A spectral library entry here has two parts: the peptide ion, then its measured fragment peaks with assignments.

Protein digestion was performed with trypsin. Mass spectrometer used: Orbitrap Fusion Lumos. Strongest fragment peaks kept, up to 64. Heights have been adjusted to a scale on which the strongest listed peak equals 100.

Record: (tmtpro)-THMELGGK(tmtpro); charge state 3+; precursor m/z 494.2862
[110.071] 18 H immonium
[226.822] 18
[230.170] 5
[233.095] 5 internal ME-CO
[243.134] 5 internal EL
[250.151] 7
[258.166] 55
[261.090] 8 internal ME
[263.159] 6 b2-H2O++
[272.164] 83 b2++
[305.214] 13 tag ion
[323.687] 7
[330.722] 8
[337.684] 34 b3++
[362.235] 5
[378.268] 4 a1
[388.208] 21
[388.252] 9
[388.288] 15
[401.705] 3
[402.205] 63 b4++
[406.262] 49 b1
[451.319] 22 y1
[458.747] 4 b5++
[461.304] 3
[499.293] 3
[508.341] 23 y2
[515.327] 15 a2
[522.357] 18
[525.309] 11 b2-H2O
[543.320] 100 b2
[547.352] 43 y3-H2O
[565.362] 90 y3
[593.394] 19
[601.364] 2
[646.366] 2 a3
[660.435] 5 y4-H2O
[663.360] 2
[674.361] 8 b3
[674.435] 2
[677.445] 2
[678.447] 34 y4
[692.462] 11
[703.431] 2
[714.442] 1
[745.221] 1
[772.452] 2
[775.409] 3 a4
[789.476] 10 y5-H2O
[803.403] 10 b4
[803.492] 2
[807.488] 13 y5
[826.499] 6
[832.512] 6
[938.532] 3 y6
[1162.570] 1
[1164.597] 1
[1170.608] 1
Probability: 0.99

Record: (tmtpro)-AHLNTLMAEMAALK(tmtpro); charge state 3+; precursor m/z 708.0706
[203.084] 3 internal MA
[212.103] 2
[226.824] 18
[230.170] 4
[233.180] 2
[257.158] 5 b2++
[261.123] 2
[274.121] 2 internal MAA
[305.214] 4 tag ion
[313.700] 9 b3++
[332.126] 5 internal MAE
[345.223] 5
[356.724] 5
[370.722] 35 b4++
[376.251] 9 b1
[398.243] 6
[399.231] 11
[412.240] 100 b5-H2O++
[421.245] 81 b5++
[451.319] 55 y1
[454.785] 11
[463.790] 28
[468.782] 43 b6-H2O++
[477.787] 54 b6++
[513.309] 20 b2
[529.309] 5
[534.302] 3 b7-H2O++
[543.308] 50 b7++
[564.403] 37 y2
[570.316] 3 b8-NH3++
[578.826] 43 b8++
[602.419] 25
[626.393] 8 b3
[629.350] 6
[634.834] 4 b9-NH3++
[635.440] 38 y3
[643.347] 56 b9++
[687.691] 2
[693.694] 7
[740.437] 5 b4
[744.387] 2 b11++
[761.418] 3
[810.426] 1
[823.471] 4 b5-H2O
[837.517] 15 y5
[841.485] 6 b5
[848.523] 2
[862.538] 7
[926.570] 2 a6
[936.553] 3 b6-H2O
[948.553] 2 y6-H2O
[954.568] 7 b6
[960.978] 2
[961.602] 4
[962.474] 2
[966.564] 6 y6
[987.488] 2
[1037.595] 6 y7
[1043.080] 6
[1085.612] 3 b7
[1124.549] 2
[1156.638] 2 b8
[1168.637] 2 y8
[1285.693] 2 b9
Probability: 0.99